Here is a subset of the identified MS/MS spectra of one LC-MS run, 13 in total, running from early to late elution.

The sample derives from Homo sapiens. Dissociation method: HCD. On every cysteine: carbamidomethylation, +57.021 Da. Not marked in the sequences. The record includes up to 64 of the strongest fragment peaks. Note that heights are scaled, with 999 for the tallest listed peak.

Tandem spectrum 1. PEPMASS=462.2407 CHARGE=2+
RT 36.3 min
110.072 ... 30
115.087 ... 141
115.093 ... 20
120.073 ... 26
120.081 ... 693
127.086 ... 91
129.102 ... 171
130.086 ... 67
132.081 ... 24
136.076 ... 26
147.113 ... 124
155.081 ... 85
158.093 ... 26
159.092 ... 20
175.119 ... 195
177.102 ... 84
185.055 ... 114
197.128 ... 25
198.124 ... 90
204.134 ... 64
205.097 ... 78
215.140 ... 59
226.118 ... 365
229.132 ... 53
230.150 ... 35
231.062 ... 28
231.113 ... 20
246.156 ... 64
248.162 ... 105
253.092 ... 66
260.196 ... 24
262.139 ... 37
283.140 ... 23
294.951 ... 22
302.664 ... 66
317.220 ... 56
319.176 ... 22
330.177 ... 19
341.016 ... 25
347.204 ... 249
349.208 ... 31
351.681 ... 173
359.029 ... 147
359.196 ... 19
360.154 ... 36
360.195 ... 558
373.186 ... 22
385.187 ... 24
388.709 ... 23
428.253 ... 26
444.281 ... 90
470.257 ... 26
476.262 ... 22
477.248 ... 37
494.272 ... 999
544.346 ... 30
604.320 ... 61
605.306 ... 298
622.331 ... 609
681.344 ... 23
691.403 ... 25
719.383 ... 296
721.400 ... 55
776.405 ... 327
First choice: FGPQFTAR (firm, 99%)
Theoretical neutral mass: 922.4661 Da | Bonds covered: 7 of 7 | Source protein: Tissue alpha-L-fucosidase (FUCA1, P04066)
Peaks accounted for: imm(F) (120.081) | int. GP-CO (127.086) | int. GP (155.081) | y1-NH3 (158.093) | y1 (175.119) | a2 (177.102) | int. PQ-CO (198.124) | b2 (205.097) | int. PQ (226.118) | y2-NH3 (229.132) | y2 (246.156) | int. GPQ (283.140) | y5-H2O++ (302.664) | y3-NH3 (330.177) | y3 (347.204) | y6-NH3++ (351.681) | y6++ (360.195) | int. PQF (373.186) | y7++ (388.709) | y4-H2O (476.262) | y4-NH3 (477.248) | y4 (494.272) | y5-H2O (604.320) | y5-NH3 (605.306) | y5 (622.331) | y6 (719.383) | y7 (776.405)

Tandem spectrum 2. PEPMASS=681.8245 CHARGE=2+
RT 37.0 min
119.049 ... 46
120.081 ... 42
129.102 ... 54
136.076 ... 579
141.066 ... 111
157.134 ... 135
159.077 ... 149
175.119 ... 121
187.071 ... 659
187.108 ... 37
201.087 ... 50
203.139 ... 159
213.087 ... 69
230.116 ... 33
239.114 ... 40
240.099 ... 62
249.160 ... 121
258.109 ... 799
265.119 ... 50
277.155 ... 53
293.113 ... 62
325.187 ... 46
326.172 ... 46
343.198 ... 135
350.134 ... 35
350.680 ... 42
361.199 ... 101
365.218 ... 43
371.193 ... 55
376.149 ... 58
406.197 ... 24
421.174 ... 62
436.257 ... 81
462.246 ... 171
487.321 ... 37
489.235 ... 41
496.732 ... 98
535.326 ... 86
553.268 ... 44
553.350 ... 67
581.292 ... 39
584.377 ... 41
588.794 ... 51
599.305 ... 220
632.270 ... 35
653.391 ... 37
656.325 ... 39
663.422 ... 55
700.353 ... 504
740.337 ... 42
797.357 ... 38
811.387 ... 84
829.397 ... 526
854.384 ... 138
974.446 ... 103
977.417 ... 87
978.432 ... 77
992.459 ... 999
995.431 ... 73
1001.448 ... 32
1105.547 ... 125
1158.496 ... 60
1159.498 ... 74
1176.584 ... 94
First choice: GEAIYETHTWR (firm, 99%)
Theoretical neutral mass: 1361.6364 Da | Bonds covered: 9 of 10 | Source protein: Plasma alpha-L-fucosidase (FUCA2, Q9BTY2)
Peaks accounted for: imm(Y) (136.076) | a2 (159.077) | y1 (175.119) | b2 (187.071) | int. EA (201.087) | a3 (230.116) | int. TH (239.114) | b3-H2O (240.099) | int. IY-CO (249.160) | b3 (258.109) | int. YE-CO (265.119) | int. IY (277.155) | int. YE (293.113) | a4 (343.198) | y5++ (350.680) | y2 (361.199) | b4 (371.193) | y6-H2O++ (406.197) | y3 (462.246) | y7++ (496.732) | y4-H2O (581.292) | y9++ (588.794) | y4 (599.305) | y5 (700.353) | y6-H2O (811.387) | y6 (829.397) | y7-H2O (974.446) | y7 (992.459) | y8 (1105.547) | y9 (1176.584)

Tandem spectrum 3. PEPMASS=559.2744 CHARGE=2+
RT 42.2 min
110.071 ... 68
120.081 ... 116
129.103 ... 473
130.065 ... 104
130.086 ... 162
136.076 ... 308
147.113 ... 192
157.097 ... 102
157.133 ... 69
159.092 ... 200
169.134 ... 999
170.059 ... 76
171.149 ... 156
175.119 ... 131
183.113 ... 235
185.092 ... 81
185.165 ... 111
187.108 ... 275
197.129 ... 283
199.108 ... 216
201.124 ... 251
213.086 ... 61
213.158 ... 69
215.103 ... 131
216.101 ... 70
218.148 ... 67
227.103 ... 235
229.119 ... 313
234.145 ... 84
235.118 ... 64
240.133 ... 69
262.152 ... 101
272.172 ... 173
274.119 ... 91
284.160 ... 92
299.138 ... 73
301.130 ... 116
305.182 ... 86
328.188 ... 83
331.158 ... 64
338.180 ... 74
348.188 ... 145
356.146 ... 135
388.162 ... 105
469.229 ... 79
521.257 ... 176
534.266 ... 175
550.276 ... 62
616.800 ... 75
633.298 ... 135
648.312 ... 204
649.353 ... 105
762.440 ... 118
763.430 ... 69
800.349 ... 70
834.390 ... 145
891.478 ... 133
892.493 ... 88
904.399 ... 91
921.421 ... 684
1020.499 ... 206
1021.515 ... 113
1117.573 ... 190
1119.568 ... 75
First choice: PVSWNWNSK (firm, 99%)
Theoretical neutral mass: 1116.5352 Da | Bonds covered: 8 of 8 | Source protein: Tissue alpha-L-fucosidase (FUCA1, P04066)
Peaks accounted for: y1-H2O (129.103) | y1-NH3 (130.086) | y1 (147.113) | imm(W) (159.092) | a2 (169.134) | b2 (197.129) | y2 (234.145) | b3 (284.160) | y3-NH3 (331.158) | y3 (348.188) | int. SWN (388.162) | y4 (534.266) | y5 (648.312) | y6 (834.390) | y7-NH3 (904.399) | y7 (921.421) | y8 (1020.499)

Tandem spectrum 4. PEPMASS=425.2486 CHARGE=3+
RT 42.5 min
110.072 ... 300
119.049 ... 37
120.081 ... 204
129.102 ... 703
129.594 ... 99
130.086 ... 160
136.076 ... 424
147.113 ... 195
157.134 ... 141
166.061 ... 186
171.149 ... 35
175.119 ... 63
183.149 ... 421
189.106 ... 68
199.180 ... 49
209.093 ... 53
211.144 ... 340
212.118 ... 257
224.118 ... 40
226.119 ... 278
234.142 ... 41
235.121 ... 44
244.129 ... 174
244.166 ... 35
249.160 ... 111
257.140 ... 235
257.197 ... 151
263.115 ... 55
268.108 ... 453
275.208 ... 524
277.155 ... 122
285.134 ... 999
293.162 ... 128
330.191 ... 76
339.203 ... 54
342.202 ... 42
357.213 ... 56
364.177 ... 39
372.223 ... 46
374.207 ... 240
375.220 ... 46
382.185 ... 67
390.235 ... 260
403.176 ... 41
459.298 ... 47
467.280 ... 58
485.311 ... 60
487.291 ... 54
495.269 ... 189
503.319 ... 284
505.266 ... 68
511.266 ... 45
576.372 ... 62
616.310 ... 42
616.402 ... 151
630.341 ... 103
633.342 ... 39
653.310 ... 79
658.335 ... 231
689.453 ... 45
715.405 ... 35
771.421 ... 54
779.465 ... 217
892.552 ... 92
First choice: FHPLYLLDKK (firm, 99%)
Theoretical neutral mass: 1272.7230 Da | Bonds covered: 8 of 9 | Source protein: Tissue alpha-L-fucosidase (FUCA1, P04066)
Peaks accounted for: imm(H) (110.072) | imm(F) (120.081) | y1-H2O (129.102) | y2-NH3++ (129.594) | y1-NH3 (130.086) | imm(Y) (136.076) | y1 (147.113) | int. PL-CO (183.149) | int. PL (211.144) | int. DK (244.129) | int. LY-CO (249.160) | a2 (257.140) | y2-H2O (257.197) | y2 (275.208) | int. LY (277.155) | b2 (285.134) | int. LLD (342.202) | int. LDK (357.213) | b3-H2O (364.177) | y3-H2O (372.223) | int. PLY (374.207) | b3 (382.185) | y3 (390.235) | y4-H2O (485.311) | int. PLYL (487.291) | b4 (495.269) | y4 (503.319) | int. YLLD (505.266) | int. HPLY (511.266) | y5 (616.402) | a5 (630.341) | b5 (658.335) | int. PLYLLD (715.405) | b6 (771.421) | y6 (779.465) | y7 (892.552)

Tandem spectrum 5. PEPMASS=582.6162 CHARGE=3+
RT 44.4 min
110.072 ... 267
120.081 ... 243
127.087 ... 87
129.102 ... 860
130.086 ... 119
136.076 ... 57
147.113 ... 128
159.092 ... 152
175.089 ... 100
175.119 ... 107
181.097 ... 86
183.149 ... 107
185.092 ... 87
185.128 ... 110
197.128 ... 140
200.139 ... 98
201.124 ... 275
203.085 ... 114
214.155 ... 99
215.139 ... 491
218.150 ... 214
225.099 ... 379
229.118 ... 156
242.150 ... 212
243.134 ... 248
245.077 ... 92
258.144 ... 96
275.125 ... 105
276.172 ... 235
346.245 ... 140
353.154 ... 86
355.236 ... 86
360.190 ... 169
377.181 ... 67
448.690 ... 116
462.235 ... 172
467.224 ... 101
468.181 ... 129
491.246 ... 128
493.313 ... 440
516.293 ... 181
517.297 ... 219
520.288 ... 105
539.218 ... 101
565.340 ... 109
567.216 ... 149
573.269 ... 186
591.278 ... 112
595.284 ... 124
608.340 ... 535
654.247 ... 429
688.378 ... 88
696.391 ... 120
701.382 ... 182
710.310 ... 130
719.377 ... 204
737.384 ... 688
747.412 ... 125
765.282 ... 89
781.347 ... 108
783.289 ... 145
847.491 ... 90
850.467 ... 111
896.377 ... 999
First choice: LESHQDADIEDFKAK (firm, 99%)
Theoretical neutral mass: 1744.8268 Da | Bonds covered: 12 of 14 | Source protein: Endoplasmic reticulum chaperone BiP (HSPA5, P11021)
Peaks accounted for: imm(H) (110.072) | imm(F) (120.081) | y1-H2O (129.102) | y1-NH3 (130.086) | y1 (147.113) | y2-H2O (200.139) | y2-NH3 (201.124) | a2 (215.139) | y2 (218.150) | int. SH (225.099) | int. DI (229.118) | b2 (243.134) | int. ED (245.077) | int. FK (276.172) | y3 (346.245) | int. SHQ (353.154) | y6-H2O++ (360.190) | b8++ (448.690) | int. DFKA (462.235) | b4 (467.224) | int. SHQD (468.181) | y4 (493.313) | b5 (595.284) | y5 (608.340) | b6 (710.310) | y6-H2O (719.377) | y6 (737.384) | b7 (781.347) | y7 (850.467) | b8 (896.377)

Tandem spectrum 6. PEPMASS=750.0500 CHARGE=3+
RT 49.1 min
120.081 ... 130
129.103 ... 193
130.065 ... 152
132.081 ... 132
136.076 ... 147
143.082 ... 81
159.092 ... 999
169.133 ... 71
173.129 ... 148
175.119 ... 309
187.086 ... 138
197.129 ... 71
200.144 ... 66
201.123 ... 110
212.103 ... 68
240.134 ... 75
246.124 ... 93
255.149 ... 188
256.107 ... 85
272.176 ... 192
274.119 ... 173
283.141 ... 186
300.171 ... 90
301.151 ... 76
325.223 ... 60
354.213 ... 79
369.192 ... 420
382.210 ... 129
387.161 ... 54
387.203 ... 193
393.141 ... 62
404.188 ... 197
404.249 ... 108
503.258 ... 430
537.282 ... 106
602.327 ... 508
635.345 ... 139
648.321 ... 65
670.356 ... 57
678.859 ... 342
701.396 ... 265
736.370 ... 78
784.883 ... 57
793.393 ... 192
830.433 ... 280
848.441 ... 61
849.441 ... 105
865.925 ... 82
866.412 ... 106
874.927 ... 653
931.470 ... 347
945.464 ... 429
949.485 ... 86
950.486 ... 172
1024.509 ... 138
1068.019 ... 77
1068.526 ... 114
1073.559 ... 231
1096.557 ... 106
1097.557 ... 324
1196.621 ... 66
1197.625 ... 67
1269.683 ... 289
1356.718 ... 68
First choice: LSWLYNDSPVKDEVVVNDR (good, 90%)
Theoretical neutral mass: 2247.1172 Da | Bonds covered: 16 of 18 | Source protein: Tissue alpha-L-fucosidase (FUCA1, P04066)
Peaks accounted for: imm(Y) (136.076) | imm(W) (159.092) | int. PV-CO (169.133) | a2 (173.129) | y1 (175.119) | int. PV (197.129) | b2 (201.123) | int. SW-CO (246.124) | int. SW-H2O (256.107) | int. WL-CO (272.176) | int. SW (274.119) | int. WL (300.171) | int. PVK (325.223) | b3-H2O (369.192) | y3-NH3 (387.161) | b3 (387.203) | int. YND (393.141) | y3 (404.188) | y4 (503.258) | y9++ (537.282) | y5 (602.327) | y11++ (635.345) | y12++ (678.859) | y6 (701.396) | y13++ (736.370) | y14-NH3++ (784.883) | y14++ (793.393) | y7 (830.433) | y15-H2O++ (865.925) | y15-NH3++ (866.412) | y15++ (874.927) | y16++ (931.470) | y8 (945.464) | y17++ (1024.509) | y18++ (1068.019) | y18++ iso1 (1068.526) | y9 (1073.559) | y11 (1269.683) | y12 (1356.718)

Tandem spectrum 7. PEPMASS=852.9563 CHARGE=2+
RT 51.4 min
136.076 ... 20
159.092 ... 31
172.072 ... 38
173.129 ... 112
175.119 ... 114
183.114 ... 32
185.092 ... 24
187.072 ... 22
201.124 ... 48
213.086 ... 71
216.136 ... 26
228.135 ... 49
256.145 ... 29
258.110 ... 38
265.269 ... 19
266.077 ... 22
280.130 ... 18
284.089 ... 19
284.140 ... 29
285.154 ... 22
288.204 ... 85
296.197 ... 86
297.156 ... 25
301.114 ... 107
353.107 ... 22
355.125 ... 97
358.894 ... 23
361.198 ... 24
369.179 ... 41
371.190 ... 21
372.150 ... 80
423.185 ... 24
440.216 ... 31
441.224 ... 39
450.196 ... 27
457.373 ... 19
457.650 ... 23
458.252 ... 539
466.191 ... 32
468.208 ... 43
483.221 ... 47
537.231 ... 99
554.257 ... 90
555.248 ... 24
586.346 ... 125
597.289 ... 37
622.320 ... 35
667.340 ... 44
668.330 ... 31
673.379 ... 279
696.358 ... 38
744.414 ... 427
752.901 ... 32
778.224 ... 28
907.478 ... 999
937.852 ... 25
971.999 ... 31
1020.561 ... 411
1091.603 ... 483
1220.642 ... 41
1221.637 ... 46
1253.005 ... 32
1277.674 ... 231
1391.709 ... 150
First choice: LSINGEAIYASKPWR (firm, 99%)
Theoretical neutral mass: 1703.8995 Da | Bonds covered: 13 of 14 | Source protein: Tissue alpha-L-fucosidase (FUCA1, P04066)
Peaks accounted for: imm(Y) (136.076) | imm(W) (159.092) | int. NG (172.072) | a2 (173.129) | y1 (175.119) | b2-H2O (183.114) | int. GE (187.072) | b2 (201.124) | int. SK (216.136) | int. IN (228.135) | int. PW-CO (256.145) | int. GEA (258.110) | int. PW (284.140) | int. ING (285.154) | b3-H2O (296.197) | int. NGE (301.114) | y2 (361.198) | int. GEAI (371.190) | int. NGEA (372.150) | y3-NH3 (441.224) | y3 (458.252) | y4 (586.346) | b6-NH3 (597.289) | b7-H2O (667.340) | b7-NH3 (668.330) | y5 (673.379) | y12++ (696.358) | y6 (744.414) | y13++ (752.901) | y7 (907.478) | y8 (1020.561) | y9 (1091.603) | y10 (1220.642) | y10 iso1 (1221.637) | y11 (1277.674) | y12 (1391.709)

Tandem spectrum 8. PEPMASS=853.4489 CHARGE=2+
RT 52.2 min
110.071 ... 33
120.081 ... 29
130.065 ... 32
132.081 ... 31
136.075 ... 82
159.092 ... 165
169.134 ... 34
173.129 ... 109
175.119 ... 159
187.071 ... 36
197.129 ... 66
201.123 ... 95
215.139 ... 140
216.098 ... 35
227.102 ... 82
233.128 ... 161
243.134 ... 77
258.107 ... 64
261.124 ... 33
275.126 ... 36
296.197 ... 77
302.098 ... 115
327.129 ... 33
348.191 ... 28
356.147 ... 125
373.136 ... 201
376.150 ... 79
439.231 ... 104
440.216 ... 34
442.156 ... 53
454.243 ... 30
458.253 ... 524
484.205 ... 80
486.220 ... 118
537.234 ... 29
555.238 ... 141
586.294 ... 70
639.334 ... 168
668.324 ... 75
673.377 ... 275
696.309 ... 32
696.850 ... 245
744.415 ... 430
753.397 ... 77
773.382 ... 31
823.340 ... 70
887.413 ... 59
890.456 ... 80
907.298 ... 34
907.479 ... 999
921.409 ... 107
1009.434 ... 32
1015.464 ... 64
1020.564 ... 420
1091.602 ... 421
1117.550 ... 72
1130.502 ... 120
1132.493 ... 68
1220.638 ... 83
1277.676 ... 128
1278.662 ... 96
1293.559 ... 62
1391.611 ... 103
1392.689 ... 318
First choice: LSIN(deam)GEAIYASKPWR (firm, 99%)
Theoretical neutral mass: 1704.8835 Da | Bonds covered: 11 of 14 | Source protein: Tissue alpha-L-fucosidase (FUCA1, P04066)
Peaks accounted for: imm(Y) (136.075) | imm(W) (159.092) | a2 (173.129) | y1 (175.119) | int. GE (187.071) | b2 (201.123) | int. GEA (258.107) | b3-H2O (296.197) | int. N(deam)GE (302.098) | int. AIY (348.191) | int. N(deam)GEA (373.136) | y7++ (454.243) | y3 (458.253) | y11++ (639.334) | b7-H2O (668.324) | y5 (673.377) | y12++ (696.850) | y6 (744.415) | y13++ (753.397) | y7-NH3 (890.456) | y7 (907.479) | y8 (1020.564) | y9 (1091.602) | y10 (1220.638) | y11 (1277.676) | y12 (1392.689)

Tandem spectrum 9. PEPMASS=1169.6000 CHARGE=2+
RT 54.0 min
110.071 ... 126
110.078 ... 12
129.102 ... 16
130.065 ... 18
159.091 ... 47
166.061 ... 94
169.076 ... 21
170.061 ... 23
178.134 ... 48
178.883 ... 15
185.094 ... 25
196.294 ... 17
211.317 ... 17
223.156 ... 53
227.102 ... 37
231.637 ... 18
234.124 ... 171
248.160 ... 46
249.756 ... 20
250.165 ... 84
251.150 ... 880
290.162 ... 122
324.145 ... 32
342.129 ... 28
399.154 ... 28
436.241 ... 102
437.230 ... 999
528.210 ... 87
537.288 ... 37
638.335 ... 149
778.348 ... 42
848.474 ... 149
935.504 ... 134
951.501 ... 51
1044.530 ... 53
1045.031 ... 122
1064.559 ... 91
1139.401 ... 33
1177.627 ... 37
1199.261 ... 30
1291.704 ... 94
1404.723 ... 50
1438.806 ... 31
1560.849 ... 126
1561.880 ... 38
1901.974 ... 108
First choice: LHWPEN(deam)GVLNLESPITTSTTK (firm, 99%)
Theoretical neutral mass: 2337.1852 Da | Bonds covered: 11 of 20 | Source protein: Tissue alpha-L-fucosidase (FUCA1, P04066)
Peaks accounted for: imm(H) (110.071) | y1-H2O (129.102) | imm(W) (159.091) | int. SP (185.094) | a2 (223.156) | int. PE (227.102) | y2 (248.160) | b2 (251.150) | int. HW (324.145) | int. PEN(deam) (342.129) | int. PEN(deam)G (399.154) | y4 (436.241) | b3 (437.230) | int. WPEN(deam) (528.210) | y5 (537.288) | y6 (638.335) | b6 (778.348) | y8 (848.474) | y9 (935.504) | y19++ (1044.530) | y19++ iso1 (1045.031) | y10 (1064.559) | y11 (1177.627) | y15 (1560.849) | y18 (1901.974)

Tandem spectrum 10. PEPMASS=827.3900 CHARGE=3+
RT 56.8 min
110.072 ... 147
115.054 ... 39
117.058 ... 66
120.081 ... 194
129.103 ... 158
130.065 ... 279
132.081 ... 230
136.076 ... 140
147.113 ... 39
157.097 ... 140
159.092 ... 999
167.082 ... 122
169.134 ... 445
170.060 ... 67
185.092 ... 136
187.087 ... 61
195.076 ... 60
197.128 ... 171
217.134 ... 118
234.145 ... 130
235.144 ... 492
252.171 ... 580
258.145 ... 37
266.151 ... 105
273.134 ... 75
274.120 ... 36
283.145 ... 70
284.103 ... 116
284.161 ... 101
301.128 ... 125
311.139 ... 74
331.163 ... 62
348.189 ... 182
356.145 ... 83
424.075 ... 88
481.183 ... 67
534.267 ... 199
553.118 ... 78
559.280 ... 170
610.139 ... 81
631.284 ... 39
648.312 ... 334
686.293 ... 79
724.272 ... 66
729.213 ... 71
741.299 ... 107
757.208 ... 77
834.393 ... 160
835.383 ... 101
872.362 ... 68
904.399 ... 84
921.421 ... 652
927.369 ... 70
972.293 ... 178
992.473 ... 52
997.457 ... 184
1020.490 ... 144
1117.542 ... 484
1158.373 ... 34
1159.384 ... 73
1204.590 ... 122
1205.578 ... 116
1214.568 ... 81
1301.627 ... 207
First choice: (ac)-KHHEGFTNWPSPVSWNWNSK (firm, 98%)
Theoretical neutral mass: 2479.1458 Da | Bonds covered: 10 of 19 | Source protein: Tissue alpha-L-fucosidase (FUCA1, P04066)
Peaks accounted for: imm(H) (110.072) | imm(F) (120.081) | y1-H2O (129.103) | y1 (147.113) | int. PS-CO (157.097) | imm(W) (159.092) | int. PS-H2O (167.082) | int. PV-CO (169.134) | int. PS (185.092) | int. PV (197.128) | y2 (234.145) | int. SPV-H2O (266.151) | int. NW-CO (273.134) | int. SW (274.120) | int. SPV (284.161) | int. NW (301.128) | y3-NH3 (331.163) | y3 (348.189) | y4 (534.267) | y9++ (559.280) | y5 (648.312) | y6 (834.393) | y7-NH3 (904.399) | y7 (921.421) | y8 (1020.490) | y9 (1117.542) | y11 (1301.627)

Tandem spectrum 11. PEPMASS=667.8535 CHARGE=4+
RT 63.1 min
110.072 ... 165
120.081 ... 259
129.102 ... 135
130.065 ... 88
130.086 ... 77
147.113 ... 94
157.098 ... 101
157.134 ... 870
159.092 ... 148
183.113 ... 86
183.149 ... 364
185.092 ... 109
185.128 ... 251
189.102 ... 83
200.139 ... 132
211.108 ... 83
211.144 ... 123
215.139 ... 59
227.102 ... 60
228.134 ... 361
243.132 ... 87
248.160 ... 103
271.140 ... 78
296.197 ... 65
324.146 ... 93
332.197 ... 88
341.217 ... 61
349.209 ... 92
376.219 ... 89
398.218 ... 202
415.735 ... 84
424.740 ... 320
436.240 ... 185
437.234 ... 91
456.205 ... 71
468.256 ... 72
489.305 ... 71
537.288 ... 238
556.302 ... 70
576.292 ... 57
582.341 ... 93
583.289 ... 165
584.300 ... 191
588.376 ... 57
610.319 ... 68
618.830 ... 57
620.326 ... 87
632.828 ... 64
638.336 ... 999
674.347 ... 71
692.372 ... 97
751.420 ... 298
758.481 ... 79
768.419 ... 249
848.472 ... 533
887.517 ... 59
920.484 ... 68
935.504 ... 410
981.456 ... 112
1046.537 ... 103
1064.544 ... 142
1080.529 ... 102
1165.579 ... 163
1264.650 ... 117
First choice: AIFLHWPENGVLNLESPITTSTTK (firm, 99%)
Theoretical neutral mass: 2667.3908 Da | Bonds covered: 16 of 23 | Source protein: Tissue alpha-L-fucosidase (FUCA1, P04066)
Peaks accounted for: imm(H) (110.072) | imm(F) (120.081) | y1-H2O (129.102) | y1-NH3 (130.086) | y1 (147.113) | int. GV (157.098) | a2 (157.134) | imm(W) (159.092) | int. PI-CO (183.149) | int. SP (185.092) | b2 (185.128) | int. LN-CO (200.139) | int. PI (211.144) | int. IT (215.139) | int. PE (227.102) | int. LN (228.134) | int. LE (243.132) | y2 (248.160) | int. NGV (271.140) | int. HW (324.146) | b3 (332.197) | int. LNL (341.217) | y3 (349.209) | int. FLH (398.218) | y8-H2O++ (415.735) | y8++ (424.740) | y4 (436.240) | y9++ (468.256) | y5 (537.288) | b5 (582.341) | b10++ (583.289) | int. FLHW (584.300) | int. PENGVL (610.319) | y6-H2O (620.326) | b11++ (632.828) | y6 (638.336) | y7 (751.420) | b6 (768.419) | y8 (848.472) | y9 (935.504) | y10-H2O (1046.537) | y10 (1064.544) | b10 (1165.579) | b11 (1264.650)

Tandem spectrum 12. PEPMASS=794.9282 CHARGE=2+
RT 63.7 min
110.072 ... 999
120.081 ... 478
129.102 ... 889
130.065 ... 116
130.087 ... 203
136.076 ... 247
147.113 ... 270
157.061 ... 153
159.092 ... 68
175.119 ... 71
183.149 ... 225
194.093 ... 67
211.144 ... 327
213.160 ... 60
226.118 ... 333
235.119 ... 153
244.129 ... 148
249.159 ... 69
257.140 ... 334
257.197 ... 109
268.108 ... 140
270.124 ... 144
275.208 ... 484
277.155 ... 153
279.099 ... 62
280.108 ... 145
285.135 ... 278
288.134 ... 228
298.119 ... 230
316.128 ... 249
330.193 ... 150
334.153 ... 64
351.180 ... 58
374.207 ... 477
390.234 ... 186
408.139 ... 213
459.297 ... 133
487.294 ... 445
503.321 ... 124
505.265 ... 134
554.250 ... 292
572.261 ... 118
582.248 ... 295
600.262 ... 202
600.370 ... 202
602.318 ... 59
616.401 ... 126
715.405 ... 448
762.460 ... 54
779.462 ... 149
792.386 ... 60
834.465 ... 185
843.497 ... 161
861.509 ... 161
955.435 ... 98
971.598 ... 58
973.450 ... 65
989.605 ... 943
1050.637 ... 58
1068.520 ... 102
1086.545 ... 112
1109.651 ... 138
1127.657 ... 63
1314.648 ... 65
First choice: EWFHPLYLLDKK (firm, 99%)
Theoretical neutral mass: 1587.8449 Da | Bonds covered: 8 of 11 | Source protein: Tissue alpha-L-fucosidase (FUCA1, P04066)
Peaks accounted for: imm(H) (110.072) | imm(F) (120.081) | y1-H2O (129.102) | y1-NH3 (130.087) | imm(Y) (136.076) | y1 (147.113) | imm(W) (159.092) | int. PL-CO (183.149) | int. PL (211.144) | int. HP (235.119) | int. DK (244.129) | int. LY-CO (249.159) | int. FH-CO (257.140) | y2-H2O (257.197) | y2 (275.208) | int. LY (277.155) | int. FH (285.135) | a2 (288.134) | b2-H2O (298.119) | b2 (316.128) | int. WF (334.153) | int. PLY (374.207) | y3 (390.234) | int. PLYL (487.294) | y4 (503.321) | int. YLLD (505.265) | a4 (572.261) | b4-H2O (582.248) | b4 (600.262) | y5 (616.401) | int. PLYLLD (715.405) | y6 (779.462) | b6-H2O (792.386) | b7-H2O (955.435) | y8-H2O (971.598) | b7 (973.450) | y8 (989.605) | b8-H2O (1068.520) | b8 (1086.545) | y9-NH3 (1109.651) | b10 (1314.648)

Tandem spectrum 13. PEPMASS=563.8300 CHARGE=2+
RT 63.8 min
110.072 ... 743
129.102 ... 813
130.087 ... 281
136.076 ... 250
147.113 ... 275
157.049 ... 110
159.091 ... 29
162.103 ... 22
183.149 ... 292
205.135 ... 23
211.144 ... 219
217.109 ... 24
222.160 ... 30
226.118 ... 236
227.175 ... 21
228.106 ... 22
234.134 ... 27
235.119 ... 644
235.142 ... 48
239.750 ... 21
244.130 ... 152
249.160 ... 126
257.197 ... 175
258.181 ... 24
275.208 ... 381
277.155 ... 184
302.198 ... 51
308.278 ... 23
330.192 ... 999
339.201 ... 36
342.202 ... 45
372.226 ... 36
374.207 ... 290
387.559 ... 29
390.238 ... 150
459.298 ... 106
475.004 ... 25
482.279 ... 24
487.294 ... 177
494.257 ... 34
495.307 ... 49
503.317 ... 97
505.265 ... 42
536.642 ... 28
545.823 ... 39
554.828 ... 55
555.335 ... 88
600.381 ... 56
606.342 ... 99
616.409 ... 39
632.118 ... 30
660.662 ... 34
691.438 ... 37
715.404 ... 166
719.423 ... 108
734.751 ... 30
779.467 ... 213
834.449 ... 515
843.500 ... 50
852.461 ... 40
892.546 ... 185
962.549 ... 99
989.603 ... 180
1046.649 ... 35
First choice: HPLYLLDKK (good, 90%)
Theoretical neutral mass: 1125.6546 Da | Bonds covered: 8 of 8 | Source protein: Tissue alpha-L-fucosidase (FUCA1, P04066)
Peaks accounted for: imm(H) (110.072) | y1-H2O (129.102) | y1-NH3 (130.087) | imm(Y) (136.076) | y1 (147.113) | int. PL-CO (183.149) | int. PL (211.144) | b2-H2O (217.109) | int. LL (227.175) | b2 (235.119) | int. DK (244.130) | int. LY-CO (249.160) | y2-H2O (257.197) | y2-NH3 (258.181) | y2 (275.208) | int. LY (277.155) | b3-H2O (330.192) | int. LLD (342.202) | y3-H2O (372.226) | int. PLY (374.207) | y3 (390.238) | int. PLYL (487.294) | y8++ (495.307) | y4 (503.317) | int. YLLD (505.265) | p-H2O++ (554.828) | b5-H2O (606.342) | y5 (616.409) | int. PLYLLD (715.404) | b6-H2O (719.423) | y6 (779.467) | b7-H2O (834.449) | b7 (852.461) | y7 (892.546) | b8-H2O (962.549) | y8 (989.603)